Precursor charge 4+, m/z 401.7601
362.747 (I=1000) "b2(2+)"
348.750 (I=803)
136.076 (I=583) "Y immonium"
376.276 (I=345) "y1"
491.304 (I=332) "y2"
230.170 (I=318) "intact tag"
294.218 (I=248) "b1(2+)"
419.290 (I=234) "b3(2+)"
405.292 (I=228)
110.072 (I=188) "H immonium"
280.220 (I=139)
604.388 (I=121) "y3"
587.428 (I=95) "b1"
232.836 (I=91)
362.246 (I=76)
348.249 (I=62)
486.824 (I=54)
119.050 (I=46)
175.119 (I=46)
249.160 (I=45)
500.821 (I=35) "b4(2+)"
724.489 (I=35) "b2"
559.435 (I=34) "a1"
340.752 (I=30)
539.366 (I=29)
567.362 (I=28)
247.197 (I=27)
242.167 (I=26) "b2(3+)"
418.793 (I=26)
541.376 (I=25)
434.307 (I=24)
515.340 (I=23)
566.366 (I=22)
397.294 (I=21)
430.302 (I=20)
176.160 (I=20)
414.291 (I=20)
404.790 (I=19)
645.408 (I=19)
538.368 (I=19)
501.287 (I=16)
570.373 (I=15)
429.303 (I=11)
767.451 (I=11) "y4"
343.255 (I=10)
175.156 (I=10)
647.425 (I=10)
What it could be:
1. (+229.16)-K(+229.16)HIYIDK(+229.16) | 0.99
PTMs: a TMT 6/10/11-plex tag on the N-terminus, a TMT 6/10/11-plex tag on K1 and a TMT 6/10/11-plex tag on K7
Molecular formula: C67[13C]12H129N14[15N]3O17
Monoisotopic mass: 1603.0066 Da
Explained intensity: 64%
Bonds covered: 6 of 6
Taxon: Mus musculus

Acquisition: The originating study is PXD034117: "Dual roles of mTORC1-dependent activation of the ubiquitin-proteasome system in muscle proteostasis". In terms of species, the sample is from Mus musculus. Experimental condition: material: skeletal muscle. Proteolysis was carried out with trypsin. MS used: Q Exactive HF.